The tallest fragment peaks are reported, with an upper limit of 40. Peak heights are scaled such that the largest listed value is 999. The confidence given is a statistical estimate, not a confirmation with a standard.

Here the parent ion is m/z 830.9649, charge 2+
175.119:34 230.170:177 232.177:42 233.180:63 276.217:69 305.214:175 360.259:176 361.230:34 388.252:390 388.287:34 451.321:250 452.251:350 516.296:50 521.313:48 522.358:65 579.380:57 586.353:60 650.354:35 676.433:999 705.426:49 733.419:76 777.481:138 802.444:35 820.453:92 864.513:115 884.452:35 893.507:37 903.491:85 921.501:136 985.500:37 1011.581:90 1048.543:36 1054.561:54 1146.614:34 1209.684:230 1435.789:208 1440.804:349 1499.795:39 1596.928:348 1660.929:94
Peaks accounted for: 305.214 (intact tag); 451.321 (y1); 452.251 (b1); 521.313 (a2); 522.358 (y2); 579.380 (y3); 586.353 (b3-CH4SO); 650.354 (b3); 676.433 (y4); 733.419 (b4-CH4SO); 777.481 (y5); 820.453 (b5-CH4SO); 864.513 (y6); 884.452 (b5); 921.501 (b6-CH4SO); 985.500 (b6); 1011.581 (y7); 1146.614 (b9-CH4SO); 1209.684 (y9); 1660.929 (precursor)
Candidates, best first:
* [TMTpro]-M[Oxidation]PTFSTPGAK[TMTpro] (confident)
Formula: C62[13C]14H123N13[15N]4O21S | Monoisotopic mass: 1659.9151 Da | Intensity explained: 57% | Bond coverage: 8 of 9 | Source protein: Neuroblast differentiation-associated protein AHNAK (AHNAK, Q09666) | Location: 633-642 | Taxon: Homo sapiens | Neutral mass: 1659.915 Da

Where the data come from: Biological source: Homo sapiens. The enzyme used for digestion was trypsin. MS used: Q Exactive HF-X. Where isotope peaks gave a fragment's charge, it was converted to its singly charged m/z.